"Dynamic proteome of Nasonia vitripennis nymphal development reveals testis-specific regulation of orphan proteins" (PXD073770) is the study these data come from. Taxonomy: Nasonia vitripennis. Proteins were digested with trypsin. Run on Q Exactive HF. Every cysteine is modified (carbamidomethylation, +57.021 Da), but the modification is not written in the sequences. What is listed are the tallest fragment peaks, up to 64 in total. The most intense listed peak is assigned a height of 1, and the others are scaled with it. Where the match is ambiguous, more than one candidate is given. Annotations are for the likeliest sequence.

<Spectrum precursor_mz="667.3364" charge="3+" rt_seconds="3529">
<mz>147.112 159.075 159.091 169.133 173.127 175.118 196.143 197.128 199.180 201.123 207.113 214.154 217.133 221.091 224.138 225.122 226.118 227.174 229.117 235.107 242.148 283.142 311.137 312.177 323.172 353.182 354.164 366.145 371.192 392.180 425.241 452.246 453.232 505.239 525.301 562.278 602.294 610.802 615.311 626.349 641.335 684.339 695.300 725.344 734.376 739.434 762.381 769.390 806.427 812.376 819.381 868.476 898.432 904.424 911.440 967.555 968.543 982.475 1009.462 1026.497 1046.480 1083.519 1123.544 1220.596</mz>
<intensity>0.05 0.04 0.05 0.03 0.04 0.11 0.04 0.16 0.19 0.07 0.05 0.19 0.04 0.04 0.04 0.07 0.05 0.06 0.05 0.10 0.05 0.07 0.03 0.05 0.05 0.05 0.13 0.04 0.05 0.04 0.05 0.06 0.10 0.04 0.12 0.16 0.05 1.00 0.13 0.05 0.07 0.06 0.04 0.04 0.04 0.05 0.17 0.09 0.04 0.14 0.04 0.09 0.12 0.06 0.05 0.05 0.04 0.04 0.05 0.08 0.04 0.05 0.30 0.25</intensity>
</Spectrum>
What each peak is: y1 (175.118), y2 (312.177), y5 (641.335), y6 (769.390), y7 (898.432), y8 (1026.497), y9 (1123.544), y9(2+) (562.278), y10 (1220.596), y10(2+) (610.802), y11(2+) (684.339), b2 (242.148), b3 (371.192), y8-NH3 (1009.462), y8-NH3(2+) (505.239), y10-NH3(2+) (602.294), b2-H2O (224.138), b2-NH3 (225.122), b3-H2O (353.182), b3-NH3 (354.164), b4-H2O (452.246), b4-NH3 (453.232), b5-H2O (615.311), b6-H2O (762.381), b15-H2O(2+) (904.424), a2 (214.154), internal EV-CO (201.123), internal PQ (226.118), internal EV (229.117), internal YF-CO (283.142), internal YF (311.137), internal PPQ (323.172), internal EVY (392.180), internal PPQEQD (695.300)
Ranked matches:
1) QIEVYFPPQEQDTIHR: almost certain, 99%
PTMs: none; Elemental formula: C90H134N24O28; Calculated mass: 1998.9799 Da; Explained intensity: 68%; Bond coverage: 11 of 15; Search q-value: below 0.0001
Another precursor seems to contribute: YAMVELTPPSPK [z=2] - y1 (147.112), b2 (235.107), b3 (366.145), y5 (525.301), y6 (626.349), y7 (739.434), y8 (868.476)